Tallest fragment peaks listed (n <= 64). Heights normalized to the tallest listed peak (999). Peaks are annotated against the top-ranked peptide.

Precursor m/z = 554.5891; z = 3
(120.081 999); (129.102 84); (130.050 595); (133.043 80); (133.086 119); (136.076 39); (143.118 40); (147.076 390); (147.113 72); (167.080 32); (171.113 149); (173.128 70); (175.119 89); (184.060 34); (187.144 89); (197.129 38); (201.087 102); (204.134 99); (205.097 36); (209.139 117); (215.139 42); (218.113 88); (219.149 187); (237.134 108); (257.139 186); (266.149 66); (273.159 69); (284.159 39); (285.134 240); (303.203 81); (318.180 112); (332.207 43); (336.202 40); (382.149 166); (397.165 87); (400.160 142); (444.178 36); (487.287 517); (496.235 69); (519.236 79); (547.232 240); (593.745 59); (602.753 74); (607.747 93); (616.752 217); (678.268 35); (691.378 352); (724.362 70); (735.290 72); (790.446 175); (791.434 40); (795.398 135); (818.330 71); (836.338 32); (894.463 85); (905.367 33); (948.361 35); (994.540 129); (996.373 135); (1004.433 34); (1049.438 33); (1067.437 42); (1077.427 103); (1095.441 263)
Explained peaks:
y1 +Q	147.08
y2 +A	218.11
b2 +HF	285.13
b3 +D	400.16
b4 +F	547.23
b5 +M	678.27
b6 +G	735.29
b7 +T	836.34
b8 +C[Carbamidomethyl]	996.37
b9 +V	1095.44
b10++ +H	616.75
y1-NH3	130.05
y2-NH3	201.09
b3-H2O	382.15
b7-H2O	818.33
b9-H2O	1077.43
b10-H2O++	607.75
a2	257.14
a4	519.24
a9	1067.44
int. VH-CO	209.14
int. VH	237.13
int. VHV	336.20
int. C[Carbamidomethyl]VH	397.17
int. C[Carbamidomethyl]VHV	496.24
imm. F	120.08
imm. C(cam)	133.04
Suggested sequence: HFDFMGTC[Carbamidomethyl]VHVLAQ (very high, 99%)
Modified residues: carbamidomethylation on C8
Formula: C74H108N20O20S2
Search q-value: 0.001
From protein: Mucin-2 (Fcgbpl1, E9PVG8)
Location: 849-862
Protein's organism: Mus musculus
Neutral mass: 1660.745 Da

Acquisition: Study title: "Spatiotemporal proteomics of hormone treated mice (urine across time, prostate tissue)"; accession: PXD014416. The sample material stems from Mus musculus. Sample conditions: material: prostate; treatment: untreated; time: 8 weeks. Digestion of the proteins employed trypsin. Setup: Q Exactive, HCD.